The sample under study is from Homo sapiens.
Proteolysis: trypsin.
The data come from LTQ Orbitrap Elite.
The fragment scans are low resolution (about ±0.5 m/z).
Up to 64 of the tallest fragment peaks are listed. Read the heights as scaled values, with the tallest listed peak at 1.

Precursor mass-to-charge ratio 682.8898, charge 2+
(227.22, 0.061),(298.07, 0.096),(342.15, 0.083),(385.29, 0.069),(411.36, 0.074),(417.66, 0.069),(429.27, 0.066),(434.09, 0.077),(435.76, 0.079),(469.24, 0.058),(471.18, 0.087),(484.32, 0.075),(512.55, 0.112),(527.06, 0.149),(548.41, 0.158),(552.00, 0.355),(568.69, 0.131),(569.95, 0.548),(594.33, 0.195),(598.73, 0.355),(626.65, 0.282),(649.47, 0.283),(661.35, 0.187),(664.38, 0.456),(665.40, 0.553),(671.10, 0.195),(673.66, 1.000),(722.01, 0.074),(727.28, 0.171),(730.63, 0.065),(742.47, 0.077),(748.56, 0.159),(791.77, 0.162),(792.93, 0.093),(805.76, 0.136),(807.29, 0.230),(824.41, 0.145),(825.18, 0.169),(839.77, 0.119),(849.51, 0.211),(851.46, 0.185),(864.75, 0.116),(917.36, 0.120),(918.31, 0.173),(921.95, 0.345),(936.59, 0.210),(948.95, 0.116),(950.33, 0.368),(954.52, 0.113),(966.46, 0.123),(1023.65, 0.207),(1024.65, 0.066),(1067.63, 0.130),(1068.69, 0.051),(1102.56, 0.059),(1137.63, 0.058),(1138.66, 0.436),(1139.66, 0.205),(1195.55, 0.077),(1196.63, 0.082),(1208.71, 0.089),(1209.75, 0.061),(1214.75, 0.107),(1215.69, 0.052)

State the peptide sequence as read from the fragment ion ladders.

The precursor at m/z 682.8898 with charge 2+ has a neutral mass of 1363.765 Da.

In the y series, reading runs from the C-terminus and begins at water plus a proton (19.018):
y ion 548.41: +529.39 = a stretch that the mass alone does not identify
y ion 649.47: +101.06 = T
y ion 748.56: +99.09 = V
y ion 849.51: +100.95 = T
y ion 936.59: +87.08 = S
y ion 1023.65: +87.06 = S
y ion 1138.66: +115.01 = D
The whole peptide (MH+) lies 226.11 above the last y ion, matching a gap that could be E + P, or L/I + L/I

b series, read from the N-terminus, beginning at a proton (1.007):
b2 227.22: +226.21 = a gap that could be E + P, or L/I + L/I
b3 342.15: +114.93 = D
b4 429.27: +87.12 = S
b ion 954.52: +525.25 = a stretch that the mass alone does not identify
b ion 1067.63: +113.11 = L/I
b ion 1214.75: +147.12 = F
What remains between the final b ion and the whole peptide (MH+, less water)? 132.01 = a stretch that the mass alone does not identify

Across the two ladders, b 954.52 to the complement of y 548.41: 137.15 = H

These steps get as far as [gap 226.21]DSSTVTHLF[gap 132.01], leaving the gaps open. Read L as L or I.

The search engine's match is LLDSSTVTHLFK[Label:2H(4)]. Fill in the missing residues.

226.21: LL, 226.168 by calculation
132.01: K[Label:2H(4)], 132.120 by calculation
Its calculated mass is 1363.765 Da, and the precursor gives 1363.765.

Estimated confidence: 0.99
Matched peaks:
673.66 parent-H2O^2
569.95 y10^2
1138.66 y10
649.47 y5
626.65 y11^2
849.51 y7
936.59 y8
1023.65 y9
1139.66 y10+i
748.56 y6
548.41 y4
1067.63 b10
954.52 b9
512.55 y9^2
1214.75 b11
342.15 b3
1196.63 b11-H2O
1024.65 y9+i
429.27 b4
730.63 y6-H2O
227.22 b2
1215.69 b11+i
1068.69 b10+i